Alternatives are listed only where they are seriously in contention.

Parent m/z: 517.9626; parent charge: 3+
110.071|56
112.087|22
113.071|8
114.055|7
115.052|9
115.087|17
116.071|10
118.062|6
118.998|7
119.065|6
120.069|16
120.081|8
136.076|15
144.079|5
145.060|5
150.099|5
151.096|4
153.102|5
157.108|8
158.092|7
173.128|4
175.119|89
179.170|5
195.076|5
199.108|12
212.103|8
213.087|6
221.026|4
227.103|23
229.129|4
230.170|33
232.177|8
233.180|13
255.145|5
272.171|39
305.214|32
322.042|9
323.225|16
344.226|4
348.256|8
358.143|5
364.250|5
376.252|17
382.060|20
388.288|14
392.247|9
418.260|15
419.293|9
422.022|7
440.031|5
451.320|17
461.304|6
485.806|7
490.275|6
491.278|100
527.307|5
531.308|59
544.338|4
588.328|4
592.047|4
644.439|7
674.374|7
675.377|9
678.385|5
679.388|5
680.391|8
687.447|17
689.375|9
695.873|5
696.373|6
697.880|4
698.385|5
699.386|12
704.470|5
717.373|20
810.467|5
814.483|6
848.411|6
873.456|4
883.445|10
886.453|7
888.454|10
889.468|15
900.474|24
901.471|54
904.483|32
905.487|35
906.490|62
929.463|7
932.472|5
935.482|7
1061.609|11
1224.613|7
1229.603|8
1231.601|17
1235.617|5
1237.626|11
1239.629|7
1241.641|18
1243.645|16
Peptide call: (+304.21)-ADPEMPK(+304.21)R, probability 0.98
Modified residues: a TMTpro tag on the N-terminus and a TMTpro tag on K7
Elemental formula: C55[13C]14H116N14[15N]4O19S
Calculated mass: 1550.8736 Da
Measured neutral mass: 1550.866 Da
Peak assignments: Imm-R-NH3 = 112.087, y1-H2O = 157.108, y1-NH3 = 158.092, y1 = 175.119, whole tag = 305.214, y3-NH3++ = 344.226, a1 = 348.256, int. PEM = 358.143, b1 = 376.252, y4++ = 418.260, b2 = 491.278, y6++ = 531.308, b3 = 588.328, y3-NH3 = 687.447, a4 = 689.375, y3 = 704.470, b4 = 717.373, b5 = 848.411, y6 = 1061.609

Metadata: The biological source of the sample is Homo sapiens. The digesting enzyme was trypsin. How were the spectra acquired? On Orbitrap Exploris 480, using HCD.